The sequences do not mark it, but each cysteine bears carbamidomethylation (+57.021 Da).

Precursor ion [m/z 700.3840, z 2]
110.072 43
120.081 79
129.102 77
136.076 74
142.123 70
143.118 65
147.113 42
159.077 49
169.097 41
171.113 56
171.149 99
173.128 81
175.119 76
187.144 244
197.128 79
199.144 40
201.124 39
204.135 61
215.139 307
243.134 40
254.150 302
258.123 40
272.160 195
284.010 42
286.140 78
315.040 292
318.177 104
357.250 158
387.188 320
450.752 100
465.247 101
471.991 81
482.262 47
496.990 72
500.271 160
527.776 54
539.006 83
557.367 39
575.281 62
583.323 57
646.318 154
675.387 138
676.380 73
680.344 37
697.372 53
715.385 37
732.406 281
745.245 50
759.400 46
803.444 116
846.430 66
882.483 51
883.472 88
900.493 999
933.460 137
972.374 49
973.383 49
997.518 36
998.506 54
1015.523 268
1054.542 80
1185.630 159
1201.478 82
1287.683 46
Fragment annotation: 147.11 (y1+ +K), 204.14 (y2+ +G), 318.18 (y3+ +N), 465.25 (y4+ +F), 675.39 (y6+ +PL), 732.41 (y7+ +G), 803.44 (y8+ +A), 900.49 (y9+ +P), 450.75 (y9++), 1015.52 (y10+ +D), 1185.63 (y12+ +GL), 215.14 (b2+ +IT), 272.16 (b3+ +G), 500.27 (b5+ +LD), 129.10 (y1-H2O+), 715.39 (y7-NH3+), 883.47 (y9-NH3+), 997.52 (y10-H2O+), 998.51 (y10-NH3+), 197.13 (b2-H2O+), 254.15 (b3-H2O+), 482.26 (b5-H2O+), 187.14 (a2+), 143.12 (int GL-CO), 159.08 (int TG), 169.10 (int PA), 171.11 (int GL), 286.14 (int GLD), 387.19 (int TGLD), 583.32 (int PAGPLF), 120.08 (Imm-F)
Plausible peptides:
- ITGLDPAGPLFNGK - 99%
Modified residues: none | Chemical formula: C64H102N16O19 | Calculated mass: 1398.7507 Da | Error: +2.0 ppm | Share of listed intensity explained: 66% | Backbone bonds with an ion: 11 of 13 | Precursor neutral mass: 1398.753 Da | Stretches of unproven order: I1-T2, P9-L10

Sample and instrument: The sample was taken from Homo sapiens. Proteolysis: trypsin. Ion dissociation was performed by HCD.